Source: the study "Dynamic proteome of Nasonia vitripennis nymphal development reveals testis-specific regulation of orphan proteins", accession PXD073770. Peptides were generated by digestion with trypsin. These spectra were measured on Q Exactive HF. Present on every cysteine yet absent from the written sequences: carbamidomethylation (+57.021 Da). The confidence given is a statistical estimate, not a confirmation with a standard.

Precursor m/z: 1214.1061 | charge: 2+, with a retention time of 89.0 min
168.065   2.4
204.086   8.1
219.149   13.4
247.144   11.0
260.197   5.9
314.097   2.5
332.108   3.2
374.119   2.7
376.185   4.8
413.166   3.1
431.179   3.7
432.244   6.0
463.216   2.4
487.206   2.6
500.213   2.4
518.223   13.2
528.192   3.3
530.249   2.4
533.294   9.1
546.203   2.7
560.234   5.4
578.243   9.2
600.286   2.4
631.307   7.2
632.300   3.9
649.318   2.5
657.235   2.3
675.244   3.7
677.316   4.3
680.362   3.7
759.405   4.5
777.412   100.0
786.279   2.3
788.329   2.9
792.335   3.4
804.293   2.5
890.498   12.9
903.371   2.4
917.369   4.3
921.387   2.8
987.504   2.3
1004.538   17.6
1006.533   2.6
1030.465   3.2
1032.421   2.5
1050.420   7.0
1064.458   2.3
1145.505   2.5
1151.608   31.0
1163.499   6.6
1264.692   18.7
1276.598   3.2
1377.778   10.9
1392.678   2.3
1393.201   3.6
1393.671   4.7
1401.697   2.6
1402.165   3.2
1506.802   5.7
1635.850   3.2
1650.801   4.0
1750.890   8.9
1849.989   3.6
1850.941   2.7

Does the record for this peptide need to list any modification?
No, none.

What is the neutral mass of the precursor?
From (m/z − 1.00728) × 2 we get 2426.198 Da.

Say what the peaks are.
* 219.149 = a2
* 247.144 = b2
* 260.197 = y2
* 314.097 = internal-ESD-H2O
* 332.108 = internal-ESD
* 374.119 = internal-DEE
* 376.185 = b3
* 431.179 = internal-VESD
* 432.244 = y4
* 463.216 = b4
* 487.206 = internal-DEEL
* 518.223 = internal-PFTGD
* 533.294 = y5
* 560.234 = b5-H2O
* 578.243 = b5
* 631.307 = internal-PFTGDI
* 649.318 = a6
* 677.316 = b6
* 680.362 = y6
* 759.405 = y7-H2O
* 777.412 = y7
* 792.335 = b7
* 890.498 = y8
* 903.371 = b8-H2O
* 921.387 = b8
* 987.504 = y9-NH3
* 1004.538 = y9
* 1032.421 = b9-H2O
* 1050.420 = b9
* 1145.505 = b10-H2O
* 1151.608 = y10
* 1163.499 = b10
* 1264.692 = y11
* 1276.598 = b11
* 1377.778 = y12
* 1506.802 = y13
* 1635.850 = y14
* 1650.801 = b14
* 1750.890 = y15
* 1849.989 = y16

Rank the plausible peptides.
FVESDVDEELLFNIPFTGDIK (0.99)

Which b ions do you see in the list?
b2, b3, b4, b5, b6, b7, b8, b9, b10, b11 and b14.

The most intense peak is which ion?
What appears at m/z 777.412 is y7, namely the last 7 residues (PFTGDIK), charge 1+.

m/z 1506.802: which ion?
It is y13 at m/z 1506.802: the last 13 residues (ELLFNIPFTGDIK), charge 1+.

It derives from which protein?
PITH domain-containing protein (A0A7M7QQ03), residues 58 to 78.